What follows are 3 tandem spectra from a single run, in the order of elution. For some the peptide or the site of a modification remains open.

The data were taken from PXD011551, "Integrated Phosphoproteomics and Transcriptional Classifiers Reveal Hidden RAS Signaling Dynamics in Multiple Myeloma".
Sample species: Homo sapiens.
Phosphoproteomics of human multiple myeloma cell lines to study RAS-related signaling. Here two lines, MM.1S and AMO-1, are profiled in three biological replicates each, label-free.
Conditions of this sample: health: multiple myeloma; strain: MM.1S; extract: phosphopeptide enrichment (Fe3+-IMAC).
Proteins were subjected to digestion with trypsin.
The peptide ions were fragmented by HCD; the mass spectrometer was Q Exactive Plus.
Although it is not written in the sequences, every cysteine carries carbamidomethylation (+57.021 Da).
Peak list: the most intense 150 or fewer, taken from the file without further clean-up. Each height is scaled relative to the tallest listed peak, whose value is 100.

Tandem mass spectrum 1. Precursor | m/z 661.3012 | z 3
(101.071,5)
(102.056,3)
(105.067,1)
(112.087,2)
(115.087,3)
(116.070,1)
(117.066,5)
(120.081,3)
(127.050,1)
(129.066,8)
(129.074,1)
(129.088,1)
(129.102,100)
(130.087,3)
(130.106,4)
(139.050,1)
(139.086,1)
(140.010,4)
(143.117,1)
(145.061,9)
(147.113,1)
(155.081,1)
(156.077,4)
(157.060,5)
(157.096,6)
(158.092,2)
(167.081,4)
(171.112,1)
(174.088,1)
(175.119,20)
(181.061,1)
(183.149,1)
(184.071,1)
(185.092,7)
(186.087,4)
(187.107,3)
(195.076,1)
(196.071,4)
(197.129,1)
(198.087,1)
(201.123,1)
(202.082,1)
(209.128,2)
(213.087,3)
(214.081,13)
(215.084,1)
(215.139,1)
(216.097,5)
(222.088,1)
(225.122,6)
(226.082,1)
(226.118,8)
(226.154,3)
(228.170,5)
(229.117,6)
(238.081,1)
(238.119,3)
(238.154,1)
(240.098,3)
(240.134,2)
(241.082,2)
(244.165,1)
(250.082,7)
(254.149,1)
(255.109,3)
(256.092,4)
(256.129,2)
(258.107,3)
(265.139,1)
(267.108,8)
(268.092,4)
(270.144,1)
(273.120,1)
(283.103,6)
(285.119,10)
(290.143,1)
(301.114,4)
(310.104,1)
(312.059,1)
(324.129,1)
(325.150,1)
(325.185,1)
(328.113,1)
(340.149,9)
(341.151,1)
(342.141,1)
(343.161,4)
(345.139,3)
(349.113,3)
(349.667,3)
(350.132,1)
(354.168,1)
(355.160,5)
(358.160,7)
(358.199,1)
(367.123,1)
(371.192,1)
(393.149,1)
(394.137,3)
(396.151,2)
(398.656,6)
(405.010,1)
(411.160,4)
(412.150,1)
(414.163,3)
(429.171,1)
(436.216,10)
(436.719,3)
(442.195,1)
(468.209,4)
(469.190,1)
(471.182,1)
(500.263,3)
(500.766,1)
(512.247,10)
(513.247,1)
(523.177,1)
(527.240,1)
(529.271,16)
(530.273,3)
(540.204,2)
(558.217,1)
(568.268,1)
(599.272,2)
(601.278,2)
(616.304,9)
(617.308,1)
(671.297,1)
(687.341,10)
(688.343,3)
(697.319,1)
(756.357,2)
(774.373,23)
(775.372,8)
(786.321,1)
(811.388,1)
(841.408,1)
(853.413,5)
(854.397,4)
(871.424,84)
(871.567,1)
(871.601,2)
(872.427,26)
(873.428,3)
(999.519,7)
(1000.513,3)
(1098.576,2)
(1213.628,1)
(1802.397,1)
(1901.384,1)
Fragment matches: 175.119: y1+, 529.271: y4+, 265.139: y4++, 616.304: y5+, 687.341: y6+, 774.373: y7+, 871.424: y8+, 436.216: y8++, 999.519: y9+, 500.263: y9++, 145.061: b2+, 312.059: b3+, 158.092: y1-NH3+, 512.247: y4-NH3+, 599.272: y5-NH3+, 756.357: y7-H2O+, 853.413: y8-H2O+, 854.397: y8-NH3+, 127.050: b2-H2O+, 214.081: b3-H3PO4+, 301.114: b4-H3PO4+, 429.171: b5-H3PO4+, 558.217: b6-H3PO4+, 671.297: b7-H3PO4+, 786.321: b8-H3PO4+, 117.066: a2+, 157.096: PS-CO internal, 167.081: PS-H2O internal, 185.092: PS internal, 198.087: SQ-H2O internal, 201.123: LD-CO internal, 216.097: SQ internal, 226.118: PQ internal, 226.154: KP internal, 228.170: VK internal, 229.117: LD internal, 238.119: PSA-H2O internal, 240.098: QE-H2O internal, 256.129: PSA internal, 258.107: QE internal, 340.149: ELD-H2O internal, 343.161: PSAS internal, 345.139: SQE internal, 355.160: PQE internal, 358.160: ELD internal, 371.192: QEL internal, 442.195: SPQE internal, 568.268: PSASPQ internal, 101.071: immonium Q, 102.056: immonium E, 112.087: immonium R-NH3, 215.084: b3-H3PO4+ M+1, 341.151: ELD-H2O internal M+1, 436.719: y8++ M+1, 500.766: y9++ M+1, 513.247: y4-NH3+ M+1, 530.273: y4+ M+1, 617.308: y5+ M+1, 688.343: y6+ M+1, 775.372: y7+ M+1, 872.427: y8+ M+1, 873.428: y8+ M+2
Suggested sequence: SGS(+79.97)SQELDVKPSASPQER
Certainty: 75%
Other contenders: SGSS(+79.97)QELDVKPSASPQER (prob. 20%); S(+79.97)GSSQELDVKPSASPQER (prob. 5%)
The doubt is over which residue is modified.

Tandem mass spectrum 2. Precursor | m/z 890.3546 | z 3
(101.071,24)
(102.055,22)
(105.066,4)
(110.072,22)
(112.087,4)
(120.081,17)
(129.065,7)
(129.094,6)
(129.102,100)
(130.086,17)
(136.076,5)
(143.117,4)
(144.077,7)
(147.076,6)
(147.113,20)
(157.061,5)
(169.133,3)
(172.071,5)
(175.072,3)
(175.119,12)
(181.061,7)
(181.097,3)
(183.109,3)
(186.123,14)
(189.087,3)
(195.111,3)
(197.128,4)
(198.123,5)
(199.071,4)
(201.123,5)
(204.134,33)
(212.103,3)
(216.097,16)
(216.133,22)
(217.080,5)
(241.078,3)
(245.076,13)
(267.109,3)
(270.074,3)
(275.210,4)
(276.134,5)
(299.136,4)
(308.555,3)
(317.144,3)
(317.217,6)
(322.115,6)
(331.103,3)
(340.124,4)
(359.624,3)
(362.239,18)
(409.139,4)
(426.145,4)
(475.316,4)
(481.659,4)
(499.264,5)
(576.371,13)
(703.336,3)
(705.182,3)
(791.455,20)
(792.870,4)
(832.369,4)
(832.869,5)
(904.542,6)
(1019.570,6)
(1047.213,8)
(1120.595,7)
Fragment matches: 147.113: y1+, 275.210: y2+, 362.239: y3+, 576.371: y5+, 791.455: y7+, 904.542: y8+, 1019.570: y9+, 340.124: b3+, 129.102: y1-H2O+, 130.086: y1-NH3+, 322.115: b3-H2O+, 705.182: b6-H3PO4+, 175.072: a2+, 299.136: SQT-H2O internal, 317.144: SQT internal, 101.071: immonium Q, 102.055: immonium E, 110.072: immonium H
Suggested sequence: DSHS(+79.97)S(+79.97)EEDEASSQTDLSQTISKK
Certainty: 25%
Other contenders: DSHS(+79.97)SEEDEASS(+79.97)QTDLSQTISKK (prob. 20%); DSHS(+79.97)SEEDEAS(+79.97)SQTDLSQTISKK (prob. 15%); DSHS(+79.97)SEEDEASSQT(+79.97)DLSQTISKK (prob. 10%)
The doubt is over which residue is modified.

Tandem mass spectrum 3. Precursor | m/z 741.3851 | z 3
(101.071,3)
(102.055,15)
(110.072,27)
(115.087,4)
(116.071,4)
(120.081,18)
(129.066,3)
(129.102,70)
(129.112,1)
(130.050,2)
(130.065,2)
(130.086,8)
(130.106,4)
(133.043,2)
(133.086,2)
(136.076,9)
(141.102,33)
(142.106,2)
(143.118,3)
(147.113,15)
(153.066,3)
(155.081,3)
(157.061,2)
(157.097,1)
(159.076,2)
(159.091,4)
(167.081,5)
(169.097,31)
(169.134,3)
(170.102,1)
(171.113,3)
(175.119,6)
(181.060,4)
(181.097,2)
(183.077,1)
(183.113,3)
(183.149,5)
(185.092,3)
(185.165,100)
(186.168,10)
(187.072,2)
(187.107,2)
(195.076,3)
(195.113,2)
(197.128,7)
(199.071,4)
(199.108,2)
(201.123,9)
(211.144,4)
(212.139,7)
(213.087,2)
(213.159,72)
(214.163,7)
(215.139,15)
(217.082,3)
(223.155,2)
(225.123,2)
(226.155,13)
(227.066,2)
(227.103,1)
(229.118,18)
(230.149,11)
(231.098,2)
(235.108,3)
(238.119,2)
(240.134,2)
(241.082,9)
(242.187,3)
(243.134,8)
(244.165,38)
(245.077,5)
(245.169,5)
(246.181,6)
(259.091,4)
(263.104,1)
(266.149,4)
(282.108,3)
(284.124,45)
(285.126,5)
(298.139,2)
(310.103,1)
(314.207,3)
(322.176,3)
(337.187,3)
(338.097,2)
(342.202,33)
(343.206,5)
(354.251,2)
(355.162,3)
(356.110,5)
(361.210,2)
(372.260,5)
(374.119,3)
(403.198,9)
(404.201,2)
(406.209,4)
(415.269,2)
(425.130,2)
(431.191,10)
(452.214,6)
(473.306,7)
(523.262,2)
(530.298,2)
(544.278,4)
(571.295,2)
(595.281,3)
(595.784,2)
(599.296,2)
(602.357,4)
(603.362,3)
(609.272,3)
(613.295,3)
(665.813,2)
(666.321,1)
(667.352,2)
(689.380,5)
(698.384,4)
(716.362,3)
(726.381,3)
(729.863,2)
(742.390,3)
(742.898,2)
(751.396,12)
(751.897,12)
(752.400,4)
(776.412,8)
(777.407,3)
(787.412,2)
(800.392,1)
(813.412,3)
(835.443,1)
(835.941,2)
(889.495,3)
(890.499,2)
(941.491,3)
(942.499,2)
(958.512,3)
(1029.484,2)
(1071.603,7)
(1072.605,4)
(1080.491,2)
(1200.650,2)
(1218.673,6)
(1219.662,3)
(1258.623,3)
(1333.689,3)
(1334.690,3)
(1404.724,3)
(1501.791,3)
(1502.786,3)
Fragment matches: 147.113: y1+, 244.165: y2+, 372.260: y3+, 473.306: y4+, 602.357: y5+, 689.380: y6+, 776.412: y7+, 889.495: y8+, 800.392: y14++, 213.159: b2+, 342.202: b3+, 129.102: y1-H2O+, 130.086: y1-NH3+, 226.155: y2-H2O+, 354.251: y3-H2O+, 958.512: y9-H3PO4+, 1071.603: y10-H3PO4+, 1218.673: y11-H3PO4+, 1333.689: y12-H3PO4+, 667.352: y12-H3PO4++, 1404.724: y13-H3PO4+, 1501.791: y14-H3PO4+, 751.396: y14-H3PO4++, 835.443: y16-H3PO4++, 185.165: a2+, 314.207: a3+, 240.134: APA internal, 266.149: PAP internal, 284.124: PAD internal, 337.187: PAPA internal, 355.162: APAD internal, 431.191: PADF internal, 452.214: PAPAD internal, 544.278: PADFL internal, 102.055: immonium E, 120.081: immonium F, 186.168: a2+ M+1, 214.163: b2+ M+1, 245.169: y2+ M+1, 285.126: PAD internal M+1, 343.206: b3+ M+1, 751.897: y14-H3PO4++ M+1, 752.400: y14-H3PO4++ M+2, 835.941: y16-H3PO4++ M+1, 890.499: y8+ M+1, 1072.605: y10-H3PO4+ M+1, 1334.690: y12-H3PO4+ M+1, 1502.786: y14-H3PO4+ M+1
Suggested sequence: IVELPAPADFLS(+79.97)LSSETKPK
Certainty: 99%